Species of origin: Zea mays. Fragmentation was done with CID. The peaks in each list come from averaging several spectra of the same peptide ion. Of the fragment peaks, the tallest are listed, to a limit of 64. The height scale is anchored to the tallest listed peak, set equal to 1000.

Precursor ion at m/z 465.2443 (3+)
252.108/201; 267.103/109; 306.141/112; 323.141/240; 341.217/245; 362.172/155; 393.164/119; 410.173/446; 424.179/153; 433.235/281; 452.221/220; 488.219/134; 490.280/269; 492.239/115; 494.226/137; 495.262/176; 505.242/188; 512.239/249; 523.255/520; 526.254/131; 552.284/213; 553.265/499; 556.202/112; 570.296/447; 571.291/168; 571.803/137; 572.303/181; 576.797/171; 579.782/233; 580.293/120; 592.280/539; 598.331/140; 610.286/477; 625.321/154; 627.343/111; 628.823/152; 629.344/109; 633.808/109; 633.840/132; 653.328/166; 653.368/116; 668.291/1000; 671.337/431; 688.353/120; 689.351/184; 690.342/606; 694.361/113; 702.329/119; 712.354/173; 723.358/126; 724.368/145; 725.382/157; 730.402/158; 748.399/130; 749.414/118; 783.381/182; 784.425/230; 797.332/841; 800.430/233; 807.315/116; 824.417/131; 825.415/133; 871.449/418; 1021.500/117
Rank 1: HNASLSLTHSQAK
Chance of being right: 0.99
Modifications: none
Calculated mass: 1392.7110 Da
Cleavages seen: 9 of 12
Matched peaks: 592.280 = b6-H2O, 523.255 = b5, 553.265 = y5-NH3, 610.286 = b6, 570.296 = y5, 410.173 = b4, 671.337 = y6, 871.449 = y8, 433.235 = y4, 323.141 = b3, 579.782 = b11-H2O^2, 784.425 = y7, 552.284 = y5-H2O, 252.108 = b2, 505.242 = b5-H2O, 572.303 = y11^2+i, 495.262 = a5, 571.291 = y5+i, 653.328 = y6-H2O, 628.823 = y12^2, 571.803 = y11^2, 825.415 = b8+i, 824.417 = b8, 580.293 = b11-H2O^2+i